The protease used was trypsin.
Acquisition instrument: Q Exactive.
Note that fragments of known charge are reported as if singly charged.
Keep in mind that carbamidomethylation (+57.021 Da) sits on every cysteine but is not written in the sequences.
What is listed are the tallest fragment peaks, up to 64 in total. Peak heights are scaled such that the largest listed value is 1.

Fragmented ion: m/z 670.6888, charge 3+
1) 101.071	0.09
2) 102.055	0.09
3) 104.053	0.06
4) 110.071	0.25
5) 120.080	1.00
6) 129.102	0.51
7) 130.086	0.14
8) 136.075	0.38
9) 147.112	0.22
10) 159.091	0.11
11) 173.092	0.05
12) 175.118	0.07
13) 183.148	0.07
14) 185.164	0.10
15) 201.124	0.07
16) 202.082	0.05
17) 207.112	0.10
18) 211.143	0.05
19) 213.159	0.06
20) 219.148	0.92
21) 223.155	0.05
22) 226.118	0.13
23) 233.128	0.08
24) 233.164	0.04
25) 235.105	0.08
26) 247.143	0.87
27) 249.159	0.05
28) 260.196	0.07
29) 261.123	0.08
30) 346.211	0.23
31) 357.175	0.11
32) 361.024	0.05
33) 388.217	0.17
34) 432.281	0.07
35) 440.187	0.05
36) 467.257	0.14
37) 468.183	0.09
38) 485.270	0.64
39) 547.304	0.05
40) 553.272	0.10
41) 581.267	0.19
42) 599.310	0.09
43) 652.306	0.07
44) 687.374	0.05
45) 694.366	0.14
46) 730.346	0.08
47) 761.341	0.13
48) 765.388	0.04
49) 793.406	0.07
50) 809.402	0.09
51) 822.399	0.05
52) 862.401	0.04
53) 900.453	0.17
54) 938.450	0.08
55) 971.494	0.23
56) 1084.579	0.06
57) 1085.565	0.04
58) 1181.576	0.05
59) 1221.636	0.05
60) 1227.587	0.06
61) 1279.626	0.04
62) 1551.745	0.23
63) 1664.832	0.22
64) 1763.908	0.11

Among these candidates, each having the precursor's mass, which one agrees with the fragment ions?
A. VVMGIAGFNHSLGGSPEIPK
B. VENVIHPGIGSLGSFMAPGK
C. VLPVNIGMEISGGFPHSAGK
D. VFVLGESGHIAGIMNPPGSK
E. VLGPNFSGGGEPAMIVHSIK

VFVLGESGHIAGIMNPPGSK, option D. Series b and y, matched ions: 1 for A, 2 for B, 2 for C, 14 for D and 5 for E.

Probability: 0.99
Peaks accounted for: 120.080 [imm F]; 219.148 [a2]; 247.143 [b2]; 485.270 [y5]; 129.102 [y1-H2O]; 110.071 [imm H]; 346.211 [b3]; 971.494 [y10]; 1551.745 [y16]; 147.112 [y1]; 1664.832 [y17]; 388.217 [y4]; 900.453 [y9]; 130.086 [y1-NH3]; 467.257 [y5-H2O]; 1763.908 [y18]; 185.164 [int(VL-CO)]; 599.310 [y6]; 102.055 [imm E]; 730.346 [y7]; 213.159 [int(VL)]; 104.053 [imm M]; 1084.579 [y11]; 1221.636 [y12]